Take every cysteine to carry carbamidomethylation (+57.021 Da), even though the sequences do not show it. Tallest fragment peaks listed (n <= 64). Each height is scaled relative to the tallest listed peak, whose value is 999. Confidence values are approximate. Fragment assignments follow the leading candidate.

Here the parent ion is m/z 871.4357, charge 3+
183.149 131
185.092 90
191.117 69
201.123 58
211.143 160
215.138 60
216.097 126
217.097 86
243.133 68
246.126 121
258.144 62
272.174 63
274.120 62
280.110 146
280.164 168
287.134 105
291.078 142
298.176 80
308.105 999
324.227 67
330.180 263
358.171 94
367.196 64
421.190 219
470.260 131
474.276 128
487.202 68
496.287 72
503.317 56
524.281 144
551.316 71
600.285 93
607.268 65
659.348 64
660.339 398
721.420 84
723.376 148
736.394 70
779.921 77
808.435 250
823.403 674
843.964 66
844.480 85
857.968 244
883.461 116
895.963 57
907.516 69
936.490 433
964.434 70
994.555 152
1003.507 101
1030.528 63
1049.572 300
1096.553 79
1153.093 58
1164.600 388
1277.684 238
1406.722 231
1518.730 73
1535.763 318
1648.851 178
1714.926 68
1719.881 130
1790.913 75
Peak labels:
- y(4), 474.276
- y(6) +GE, 660.339
- y(7) +Y, 823.403
- y(8) +I, 936.490
- y(9) +I, 1049.572
- y(10) +D, 1164.600
- y(11) +L, 1277.684
- y(12) +E, 1406.722
- y(13) +E, 1535.763
- y(14) +L, 1648.851
- y(15) +A, 1719.881
- y(16) +A, 1790.913
- y(16)++, 895.963
- y(18)++ +SQ, 1003.507
- y(19)++ +W, 1096.553
- y(20)++ +I, 1153.093
- b(2) +FC, 308.105
- b(3) +I, 421.190
- b(4) +W, 607.268
- b(8), 964.434
- y(13)-NH3, 1518.730
- a(2), 280.110
- internal-LE-CO, 215.138
- internal-SQ, 216.097
- internal-LE, 243.133
- internal-CI-CO, 246.126
- internal-CI, 274.120
- internal-SQA, 287.134
- internal-SQAA, 358.171
- internal-EELD, 487.202
Top candidate: FCIWSQAALEELDIIYGENGKR
Reliability: very high, 99%
Modifications: only the fixed ones | Precursor mass error: +4.3 ppm | Matched intensity: 63% | Bond coverage: 15 of 21 | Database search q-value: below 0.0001 | Stretches of unproven order: F1-C2, S5-Q6, G17-E18, N19-R22

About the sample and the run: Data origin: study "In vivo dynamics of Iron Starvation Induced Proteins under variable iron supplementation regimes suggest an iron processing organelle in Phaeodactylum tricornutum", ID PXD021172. The origin of the sample is Phaeodactylum tricornutum. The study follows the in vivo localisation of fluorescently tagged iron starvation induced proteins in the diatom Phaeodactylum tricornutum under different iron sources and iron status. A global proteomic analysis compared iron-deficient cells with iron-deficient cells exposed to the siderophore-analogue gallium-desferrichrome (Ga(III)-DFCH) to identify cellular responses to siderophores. Experimental condition: material: cells. The protease used was trypsin. Instrument: Q Exactive Plus.